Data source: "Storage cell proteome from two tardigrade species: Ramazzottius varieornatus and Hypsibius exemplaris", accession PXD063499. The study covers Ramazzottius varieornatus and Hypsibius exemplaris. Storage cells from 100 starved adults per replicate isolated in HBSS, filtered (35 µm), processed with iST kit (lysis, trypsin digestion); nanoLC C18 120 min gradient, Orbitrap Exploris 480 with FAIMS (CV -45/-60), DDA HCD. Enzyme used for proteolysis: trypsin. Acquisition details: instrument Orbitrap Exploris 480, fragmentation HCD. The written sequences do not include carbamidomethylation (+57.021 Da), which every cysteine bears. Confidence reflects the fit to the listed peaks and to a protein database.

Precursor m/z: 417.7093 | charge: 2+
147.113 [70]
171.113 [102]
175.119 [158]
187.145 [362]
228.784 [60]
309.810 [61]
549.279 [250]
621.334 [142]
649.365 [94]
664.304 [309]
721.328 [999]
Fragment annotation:
mz,ion
175.119,y1
549.279,y4
664.304,y5
721.328,y6
171.113,b2
Candidates, best first: {"IGDGW(diox)VR": "85%"}
PTMs: dioxidation on W5
Calculated monoisotopic mass: 833.4032 Da
Mass error: +1.1 ppm
Share of listed intensity explained: 70%
Cleavages seen: 4 of 6
Residues whose order the peaks leave open: G4-V6